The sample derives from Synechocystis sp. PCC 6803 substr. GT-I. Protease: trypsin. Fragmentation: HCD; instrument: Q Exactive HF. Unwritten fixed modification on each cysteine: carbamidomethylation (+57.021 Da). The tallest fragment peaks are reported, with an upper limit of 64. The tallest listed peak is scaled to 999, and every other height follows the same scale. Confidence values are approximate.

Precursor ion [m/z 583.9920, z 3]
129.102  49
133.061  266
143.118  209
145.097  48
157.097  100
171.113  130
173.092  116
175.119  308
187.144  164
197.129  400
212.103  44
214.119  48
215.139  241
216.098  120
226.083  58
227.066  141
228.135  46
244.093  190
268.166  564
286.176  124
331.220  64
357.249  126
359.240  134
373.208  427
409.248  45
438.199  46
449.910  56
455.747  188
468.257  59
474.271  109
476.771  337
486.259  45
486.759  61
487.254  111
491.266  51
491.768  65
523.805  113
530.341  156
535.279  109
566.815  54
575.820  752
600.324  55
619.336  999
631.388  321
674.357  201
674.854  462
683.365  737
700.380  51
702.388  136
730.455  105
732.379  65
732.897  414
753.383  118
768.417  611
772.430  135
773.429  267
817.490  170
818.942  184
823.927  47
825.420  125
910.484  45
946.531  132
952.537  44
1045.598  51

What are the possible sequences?
LTAVQSPTPPAINERR - almost certain

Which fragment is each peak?
internal AV-28 143.118, internal TA-28 145.097, internal AV 171.113, internal TA 173.092, y1 175.119, a2 187.144, b2-18 197.129, b2 215.139, internal QS 216.098, internal VQ 228.135, b3-18 268.166, b3 286.176, y2 331.220, y8-17^2 468.257, y8^2 476.771, y10-18^2 566.815, y10^2 575.820, y11^2 619.336, y12-18^2 674.357, y12-17^2 674.854, y12^2 683.365, y13^2 732.897, y14^2 768.417, y15^2 818.942, y8 952.537
Probable second peptide in the scan: DQDNTEVESVTGAVKR (3+), giving b2 244.093, y5 530.341, y6 631.388, y7 730.455, y8 817.490, y9 946.531, y10 1045.598